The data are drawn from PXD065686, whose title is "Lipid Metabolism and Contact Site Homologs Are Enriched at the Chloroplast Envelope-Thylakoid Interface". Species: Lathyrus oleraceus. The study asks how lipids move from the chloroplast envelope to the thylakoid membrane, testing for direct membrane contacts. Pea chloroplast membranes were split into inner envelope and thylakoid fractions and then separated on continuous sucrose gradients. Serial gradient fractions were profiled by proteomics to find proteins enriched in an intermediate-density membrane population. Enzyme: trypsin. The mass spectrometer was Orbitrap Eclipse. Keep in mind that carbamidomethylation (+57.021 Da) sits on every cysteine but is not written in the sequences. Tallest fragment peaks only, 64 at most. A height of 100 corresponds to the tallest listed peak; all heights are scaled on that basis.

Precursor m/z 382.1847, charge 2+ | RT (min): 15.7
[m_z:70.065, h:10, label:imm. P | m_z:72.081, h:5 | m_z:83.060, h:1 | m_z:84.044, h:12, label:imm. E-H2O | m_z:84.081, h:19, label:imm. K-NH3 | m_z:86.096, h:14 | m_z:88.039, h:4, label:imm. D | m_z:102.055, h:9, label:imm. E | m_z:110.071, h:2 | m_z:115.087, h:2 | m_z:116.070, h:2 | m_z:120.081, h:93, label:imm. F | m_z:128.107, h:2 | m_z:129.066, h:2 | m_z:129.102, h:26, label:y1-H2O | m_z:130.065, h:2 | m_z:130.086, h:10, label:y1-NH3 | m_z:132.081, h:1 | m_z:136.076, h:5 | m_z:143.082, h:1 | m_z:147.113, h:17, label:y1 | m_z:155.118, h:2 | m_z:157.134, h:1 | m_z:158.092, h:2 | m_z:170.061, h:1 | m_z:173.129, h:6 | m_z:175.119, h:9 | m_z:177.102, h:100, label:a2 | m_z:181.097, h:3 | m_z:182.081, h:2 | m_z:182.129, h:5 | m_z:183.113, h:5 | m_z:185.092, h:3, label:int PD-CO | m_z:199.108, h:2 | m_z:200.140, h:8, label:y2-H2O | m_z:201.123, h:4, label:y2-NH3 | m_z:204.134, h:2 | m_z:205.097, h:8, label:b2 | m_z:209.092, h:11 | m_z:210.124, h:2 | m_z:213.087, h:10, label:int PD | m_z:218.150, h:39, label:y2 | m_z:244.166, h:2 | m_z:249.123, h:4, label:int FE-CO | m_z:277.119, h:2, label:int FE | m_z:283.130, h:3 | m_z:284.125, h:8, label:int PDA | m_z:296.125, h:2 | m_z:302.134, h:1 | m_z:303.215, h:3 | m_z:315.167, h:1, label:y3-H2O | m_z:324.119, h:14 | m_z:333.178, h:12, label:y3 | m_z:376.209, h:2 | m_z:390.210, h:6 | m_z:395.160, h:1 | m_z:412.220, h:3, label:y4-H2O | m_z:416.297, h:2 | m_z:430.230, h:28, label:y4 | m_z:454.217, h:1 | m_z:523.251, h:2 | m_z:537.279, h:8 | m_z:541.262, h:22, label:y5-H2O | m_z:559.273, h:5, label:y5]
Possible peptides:
1. GFEPDAK | confident
Molecular formula: C34H50N8O12 | Explained intensity: 77% | Bonds covered: 5 of 6 | Protein: Ornithine carbamoyltransferase, chloroplastic (ARGF, Q43814) | Species: Pisum sativum | Observed mass: 762.355 Da | Order not shown by the fragments: G1-F2